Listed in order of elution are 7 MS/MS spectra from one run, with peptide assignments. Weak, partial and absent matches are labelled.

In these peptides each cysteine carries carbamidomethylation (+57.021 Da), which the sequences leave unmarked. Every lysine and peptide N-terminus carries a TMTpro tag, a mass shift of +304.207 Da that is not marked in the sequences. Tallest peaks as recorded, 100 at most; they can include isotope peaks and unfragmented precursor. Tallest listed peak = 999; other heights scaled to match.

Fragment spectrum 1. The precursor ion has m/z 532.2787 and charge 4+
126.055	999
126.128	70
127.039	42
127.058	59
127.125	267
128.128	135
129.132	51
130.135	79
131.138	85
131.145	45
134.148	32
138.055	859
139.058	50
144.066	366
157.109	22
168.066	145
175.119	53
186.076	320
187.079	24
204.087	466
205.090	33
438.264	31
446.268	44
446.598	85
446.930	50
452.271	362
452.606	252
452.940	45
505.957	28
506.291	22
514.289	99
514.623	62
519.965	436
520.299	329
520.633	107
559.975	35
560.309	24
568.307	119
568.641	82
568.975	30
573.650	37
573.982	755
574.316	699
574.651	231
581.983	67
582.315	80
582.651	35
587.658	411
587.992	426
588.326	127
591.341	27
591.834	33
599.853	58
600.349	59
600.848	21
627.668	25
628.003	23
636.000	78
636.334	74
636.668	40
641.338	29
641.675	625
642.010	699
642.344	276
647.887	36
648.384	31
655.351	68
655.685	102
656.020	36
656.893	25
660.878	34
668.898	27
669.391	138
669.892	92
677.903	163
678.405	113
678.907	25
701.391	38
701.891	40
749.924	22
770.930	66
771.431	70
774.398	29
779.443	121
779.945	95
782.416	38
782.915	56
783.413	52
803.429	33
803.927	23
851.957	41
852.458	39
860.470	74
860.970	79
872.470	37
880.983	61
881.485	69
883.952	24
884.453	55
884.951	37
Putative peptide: RPRPGT(+771.29)GPGR, probability 0.90
Modifications: O-linked sugar of composition HexNAc3Hex1 on T6 | Chemical formula: C81[13C]7H149N23[15N]2O35 | Precursor mass error: +1.6 ppm
Peak identities:
- 175.119: y1+
- 641.338: y7+
- 157.109: y1-H2O+
- 138.055: HexNAc fragment
- 144.066: HexNAc fragment
- 168.066: HexNAc-2H2O
- 186.076: HexNAc-H2O
- 204.087: HexNAc
- 452.271: Y0+++
- 519.965: Y1+++
- 677.903: Y0++
- 779.443: Y1++
- 126.128: reporter ion
- 127.125: reporter ion
- 128.128: reporter ion
- 129.132: reporter ion
- 130.135: reporter ion
- 131.138: reporter ion
- 131.145: reporter ion
- 134.148: reporter ion
- 139.058: HexNAc fragment isotope
- 187.079: HexNAc-H2O isotope
- 205.090: HexNAc isotope
- 452.606: Y0+++ isotope
- 452.940: Y0+++ 2nd isotope
- 520.299: Y1+++ isotope
- 520.633: Y1+++ 2nd isotope
- 678.405: Y0++ isotope
- 678.907: Y0++ 2nd isotope
- 779.945: Y1++ isotope

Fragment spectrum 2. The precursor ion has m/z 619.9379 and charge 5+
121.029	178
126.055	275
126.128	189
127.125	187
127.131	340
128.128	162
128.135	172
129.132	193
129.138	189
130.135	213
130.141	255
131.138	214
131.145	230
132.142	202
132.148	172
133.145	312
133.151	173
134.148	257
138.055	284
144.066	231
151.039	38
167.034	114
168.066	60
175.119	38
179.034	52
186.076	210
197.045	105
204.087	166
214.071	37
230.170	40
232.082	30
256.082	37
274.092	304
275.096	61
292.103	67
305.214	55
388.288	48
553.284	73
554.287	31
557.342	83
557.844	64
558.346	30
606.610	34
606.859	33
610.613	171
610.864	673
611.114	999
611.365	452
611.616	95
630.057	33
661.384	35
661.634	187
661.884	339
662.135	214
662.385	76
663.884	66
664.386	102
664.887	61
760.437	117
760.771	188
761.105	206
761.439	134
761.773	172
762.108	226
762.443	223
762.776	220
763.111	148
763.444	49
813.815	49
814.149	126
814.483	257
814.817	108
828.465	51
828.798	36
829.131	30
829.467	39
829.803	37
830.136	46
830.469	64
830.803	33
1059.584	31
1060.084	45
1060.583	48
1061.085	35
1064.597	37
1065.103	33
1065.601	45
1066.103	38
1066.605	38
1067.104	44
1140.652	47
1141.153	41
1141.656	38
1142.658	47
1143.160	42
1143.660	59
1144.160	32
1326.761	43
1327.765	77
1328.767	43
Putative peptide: SSTTKPPFKPHGSR + O-linked sugar of composition HexNAc1Hex1NeuAc1 (+656.228 Da) (site open), probability 0.90
Peak identities:
- 175.119: y1+
- 553.284: y5+
- 1326.761: y9+
- 663.884: y9++
- 557.342: b5++
- 138.055: HexNAc fragment
- 144.066: HexNAc fragment
- 168.066: HexNAc-2H2O
- 186.076: HexNAc-H2O
- 204.087: HexNAc
- 274.092: NeuAc-H2O
- 292.103: NeuAc
- 610.613: Y0++++
- 661.384: Y1++++
- 813.815: Y0+++
- 305.214: tag ion
- 126.128: reporter ion
- 127.125: reporter ion
- 127.131: reporter ion
- 128.128: reporter ion
- 128.135: reporter ion
- 129.132: reporter ion
- 129.138: reporter ion
- 130.135: reporter ion
- 130.141: reporter ion
- 131.138: reporter ion
- 131.145: reporter ion
- 132.142: reporter ion
- 132.148: reporter ion
- 133.145: reporter ion
- 133.151: reporter ion
- 134.148: reporter ion
- 275.096: NeuAc-H2O isotope
- 554.287: y5+ isotope
- 557.844: b5++ isotope
- 558.346: b5++ 2nd isotope
- 664.386: y9++ isotope
- 664.887: y9++ 2nd isotope
- 814.149: Y0+++ isotope
- 814.483: Y0+++ 2nd isotope
- 814.817: Y0+++ 3rd isotope

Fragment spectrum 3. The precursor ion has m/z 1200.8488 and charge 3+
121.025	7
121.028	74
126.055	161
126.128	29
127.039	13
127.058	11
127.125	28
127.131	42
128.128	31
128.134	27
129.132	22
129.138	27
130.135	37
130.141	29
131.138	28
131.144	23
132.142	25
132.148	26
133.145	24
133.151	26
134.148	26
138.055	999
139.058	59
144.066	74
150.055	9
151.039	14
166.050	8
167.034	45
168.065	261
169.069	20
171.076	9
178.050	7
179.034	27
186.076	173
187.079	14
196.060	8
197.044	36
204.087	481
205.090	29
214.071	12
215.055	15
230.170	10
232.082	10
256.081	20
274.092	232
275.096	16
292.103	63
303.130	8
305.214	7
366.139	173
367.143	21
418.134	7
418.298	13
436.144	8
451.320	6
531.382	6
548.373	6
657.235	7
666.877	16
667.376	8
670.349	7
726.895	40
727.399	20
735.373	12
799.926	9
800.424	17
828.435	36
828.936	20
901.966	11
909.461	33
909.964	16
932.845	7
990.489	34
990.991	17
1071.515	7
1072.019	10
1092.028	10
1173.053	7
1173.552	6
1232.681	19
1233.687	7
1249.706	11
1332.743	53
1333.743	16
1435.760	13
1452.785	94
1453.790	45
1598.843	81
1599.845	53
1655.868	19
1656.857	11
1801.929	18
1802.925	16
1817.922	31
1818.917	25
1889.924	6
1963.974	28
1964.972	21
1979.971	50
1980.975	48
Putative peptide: no peptide assigned

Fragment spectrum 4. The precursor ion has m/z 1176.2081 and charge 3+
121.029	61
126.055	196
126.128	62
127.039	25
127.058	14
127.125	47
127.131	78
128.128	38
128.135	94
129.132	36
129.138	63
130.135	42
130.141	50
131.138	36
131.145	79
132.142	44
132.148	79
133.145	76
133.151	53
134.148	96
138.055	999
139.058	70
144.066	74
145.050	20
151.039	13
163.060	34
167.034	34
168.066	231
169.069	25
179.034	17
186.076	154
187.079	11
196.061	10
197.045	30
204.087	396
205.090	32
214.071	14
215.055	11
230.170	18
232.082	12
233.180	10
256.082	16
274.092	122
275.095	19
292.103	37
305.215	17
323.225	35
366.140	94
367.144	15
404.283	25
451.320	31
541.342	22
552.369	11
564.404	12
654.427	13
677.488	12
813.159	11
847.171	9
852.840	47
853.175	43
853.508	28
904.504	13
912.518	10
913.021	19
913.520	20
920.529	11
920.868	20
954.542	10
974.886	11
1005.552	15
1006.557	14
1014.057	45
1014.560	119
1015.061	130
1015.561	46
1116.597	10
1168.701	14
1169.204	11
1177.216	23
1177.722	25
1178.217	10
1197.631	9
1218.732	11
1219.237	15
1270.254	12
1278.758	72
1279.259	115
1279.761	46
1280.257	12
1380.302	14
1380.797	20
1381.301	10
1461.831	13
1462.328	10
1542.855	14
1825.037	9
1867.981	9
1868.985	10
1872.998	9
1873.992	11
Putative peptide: unassigned

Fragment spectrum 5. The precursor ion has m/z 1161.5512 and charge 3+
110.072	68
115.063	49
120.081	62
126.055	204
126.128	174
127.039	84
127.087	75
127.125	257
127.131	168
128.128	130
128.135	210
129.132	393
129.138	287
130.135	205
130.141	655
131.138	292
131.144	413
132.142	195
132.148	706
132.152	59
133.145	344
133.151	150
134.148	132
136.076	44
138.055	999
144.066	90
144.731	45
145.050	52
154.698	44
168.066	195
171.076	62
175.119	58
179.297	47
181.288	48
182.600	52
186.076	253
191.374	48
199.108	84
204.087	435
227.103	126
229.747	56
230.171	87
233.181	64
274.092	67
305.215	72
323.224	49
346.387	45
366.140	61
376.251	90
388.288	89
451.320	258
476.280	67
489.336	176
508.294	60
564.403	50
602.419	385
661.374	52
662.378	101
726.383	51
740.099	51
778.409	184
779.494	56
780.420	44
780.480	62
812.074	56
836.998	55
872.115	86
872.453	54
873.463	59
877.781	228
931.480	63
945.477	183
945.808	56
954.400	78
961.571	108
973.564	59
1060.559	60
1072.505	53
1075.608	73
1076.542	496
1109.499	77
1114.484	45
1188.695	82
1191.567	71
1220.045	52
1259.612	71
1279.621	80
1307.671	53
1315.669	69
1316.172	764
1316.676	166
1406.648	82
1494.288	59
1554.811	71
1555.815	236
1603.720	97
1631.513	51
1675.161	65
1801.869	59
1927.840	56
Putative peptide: ALLPFDNLHDDPCLLTN(+1054.37)R, probability 0.90
Modifications: an N-glycan of composition HexNAc2Hex4 on N17 | Chemical formula: C141[13C]7H237N29[15N]2O62S | Precursor mass error: +2.2 ppm
Peak identities:
- 175.119: y1+
- 873.463: y7+
- 376.251: b1+
- 489.336: b2+
- 602.419: b3+
- 961.571: b6+
- 1075.608: b7+
- 1188.695: b8+
- 1555.815: b11+
- 778.409: b11++
- 138.055: HexNAc fragment
- 144.066: HexNAc fragment
- 168.066: HexNAc-2H2O
- 186.076: HexNAc-H2O
- 204.087: HexNAc
- 366.140: HexHexNAc
- 877.781: Y1+++
- 945.477: Y2+++
- 1316.172: Y1++
- 110.072: immonium H
- 120.081: immonium F
- 305.215: tag ion
- 126.128: reporter ion
- 127.125: reporter ion
- 127.131: reporter ion
- 128.128: reporter ion
- 128.135: reporter ion
- 129.132: reporter ion
- 129.138: reporter ion
- 130.135: reporter ion
- 130.141: reporter ion
- 131.138: reporter ion
- 131.144: reporter ion
- 132.142: reporter ion
- 132.148: reporter ion
- 132.152: reporter ion
- 133.145: reporter ion
- 133.151: reporter ion
- 134.148: reporter ion
- 945.808: Y2+++ isotope
- 1316.676: Y1++ isotope

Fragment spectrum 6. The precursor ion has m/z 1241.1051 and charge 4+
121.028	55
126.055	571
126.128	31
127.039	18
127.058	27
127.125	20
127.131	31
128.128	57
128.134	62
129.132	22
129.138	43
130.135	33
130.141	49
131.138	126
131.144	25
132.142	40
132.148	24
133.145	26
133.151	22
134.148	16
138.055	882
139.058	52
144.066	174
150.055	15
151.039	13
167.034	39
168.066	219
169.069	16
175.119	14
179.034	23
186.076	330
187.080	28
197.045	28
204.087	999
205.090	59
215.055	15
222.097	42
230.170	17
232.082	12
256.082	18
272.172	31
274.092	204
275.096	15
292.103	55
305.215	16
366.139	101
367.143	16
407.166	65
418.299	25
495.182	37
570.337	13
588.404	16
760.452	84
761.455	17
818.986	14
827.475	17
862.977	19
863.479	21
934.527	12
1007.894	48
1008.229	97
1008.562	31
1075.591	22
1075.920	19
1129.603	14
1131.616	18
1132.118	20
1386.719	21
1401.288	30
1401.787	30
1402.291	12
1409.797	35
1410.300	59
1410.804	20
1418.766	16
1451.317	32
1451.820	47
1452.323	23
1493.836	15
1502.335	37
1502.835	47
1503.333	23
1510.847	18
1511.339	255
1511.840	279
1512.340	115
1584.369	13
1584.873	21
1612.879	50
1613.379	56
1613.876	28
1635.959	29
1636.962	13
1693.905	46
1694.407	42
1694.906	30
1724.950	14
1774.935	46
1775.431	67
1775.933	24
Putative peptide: none found

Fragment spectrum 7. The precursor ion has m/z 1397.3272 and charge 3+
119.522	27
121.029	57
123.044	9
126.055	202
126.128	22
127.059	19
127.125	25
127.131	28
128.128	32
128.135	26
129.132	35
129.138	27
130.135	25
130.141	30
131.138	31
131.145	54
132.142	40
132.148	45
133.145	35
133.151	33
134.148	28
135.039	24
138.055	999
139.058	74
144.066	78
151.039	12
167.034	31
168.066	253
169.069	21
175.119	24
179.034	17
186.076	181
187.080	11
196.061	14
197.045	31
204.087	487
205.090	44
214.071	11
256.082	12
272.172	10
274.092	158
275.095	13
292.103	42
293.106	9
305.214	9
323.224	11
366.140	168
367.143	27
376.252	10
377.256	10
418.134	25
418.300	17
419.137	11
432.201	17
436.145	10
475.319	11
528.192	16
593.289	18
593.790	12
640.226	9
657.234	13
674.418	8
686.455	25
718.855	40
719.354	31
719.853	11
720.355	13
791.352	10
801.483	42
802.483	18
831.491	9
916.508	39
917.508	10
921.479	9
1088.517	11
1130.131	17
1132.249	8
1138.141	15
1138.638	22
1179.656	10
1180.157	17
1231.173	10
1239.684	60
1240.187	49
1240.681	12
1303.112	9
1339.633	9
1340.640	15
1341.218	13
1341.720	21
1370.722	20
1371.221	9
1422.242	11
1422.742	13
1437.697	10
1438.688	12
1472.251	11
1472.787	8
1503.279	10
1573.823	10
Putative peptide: AVN(+1913.68)ITSENLIDDVVSLIR isolated at M+1, probability 0.90
Modifications: an N-glycan of composition HexNAc4Hex5NeuAc1 on N3 | Chemical formula: C166[13C]7H291N29[15N]2O86
Peak identities:
- 175.119: y1+
- 686.455: y6+
- 801.483: y7+
- 916.508: y8+
- 376.252: b1+
- 475.319: b2+
- 1239.684: y11-NH3+
- 138.055: HexNAc fragment
- 144.066: HexNAc fragment
- 168.066: HexNAc-2H2O
- 186.076: HexNAc-H2O
- 204.087: HexNAc
- 274.092: NeuAc-H2O
- 292.103: NeuAc
- 366.140: HexHexNAc
- 528.192: Hex2HexNAc
- 657.234: HexHexNAcNeuAc
- 1138.141: Y0++
- 1341.218: Y2++
- 1422.242: Y3++
- 305.214: tag ion
- 126.128: reporter ion
- 127.125: reporter ion
- 127.131: reporter ion
- 128.128: reporter ion
- 128.135: reporter ion
- 129.132: reporter ion
- 129.138: reporter ion
- 130.135: reporter ion
- 130.141: reporter ion
- 131.138: reporter ion
- 131.145: reporter ion
- 132.142: reporter ion
- 132.148: reporter ion
- 133.145: reporter ion
- 133.151: reporter ion
- 134.148: reporter ion
- 139.058: HexNAc fragment isotope
- 169.069: HexNAc-2H2O isotope
- 187.080: HexNAc-H2O isotope
- 205.090: HexNAc isotope
- 275.095: NeuAc-H2O isotope
- 293.106: NeuAc isotope
- 367.143: HexHexNAc isotope
- 802.483: y7+ isotope
- 917.508: y8+ isotope
- 1138.638: Y0++ isotope
- 1240.681: y11-NH3+ isotope
- 1341.720: Y2++ isotope
- 1422.742: Y3++ isotope

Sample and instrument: The sample derives from Homo sapiens. Conditions of this sample: material: aortic valve leaflet; extract: guanidine HCl extract, glycopeptide enriched (HILIC-Z); multiplexed groups: control valve, noncalcified and calcified regions of diseased valve, pooled reference. The peptides come from proteins digested with trypsin. The instrument was Orbitrap Ascend, and the fragmentation method was HCD.